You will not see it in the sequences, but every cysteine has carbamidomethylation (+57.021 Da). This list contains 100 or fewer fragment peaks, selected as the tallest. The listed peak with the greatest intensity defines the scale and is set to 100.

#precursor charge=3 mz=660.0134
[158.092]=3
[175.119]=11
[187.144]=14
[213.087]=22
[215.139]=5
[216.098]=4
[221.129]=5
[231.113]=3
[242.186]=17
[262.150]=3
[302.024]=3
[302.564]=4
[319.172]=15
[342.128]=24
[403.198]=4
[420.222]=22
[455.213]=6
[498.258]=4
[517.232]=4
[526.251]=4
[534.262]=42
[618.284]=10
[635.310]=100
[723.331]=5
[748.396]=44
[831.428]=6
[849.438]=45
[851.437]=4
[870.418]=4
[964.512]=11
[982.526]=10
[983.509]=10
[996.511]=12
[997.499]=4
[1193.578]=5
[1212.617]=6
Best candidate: LKPDELAGGTFTLTNTGSR
Estimated confidence: 0.99
Explained intensity: 89%
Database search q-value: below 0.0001
Observed mass: 1977.018 Da
Peak annotations: 175.12 y1; 262.15 y2; 319.17 y3; 420.22 y4; 534.26 y5; 635.31 y6; 748.40 y7; 849.44 y8; 996.51 y9; 242.19 b2; 982.53 b10; 158.09 y1-17; 517.23 y5-17; 618.28 y6-17; 831.43 y8-18; 964.51 b10-18; 1212.62 b12-18; 187.14 internal TL-28; 213.09 internal PD; 215.14 internal TL; 216.10 internal TN; 342.13 internal PDE; 455.21 internal PDEL; 526.25 internal PDELA

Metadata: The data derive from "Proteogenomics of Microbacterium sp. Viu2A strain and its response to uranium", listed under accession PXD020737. In terms of species, the sample is from Microbacterium sp. Conditions of this sample: strain: Viu2A. Protease: trypsin. The mass spectrometer was Q Exactive HF.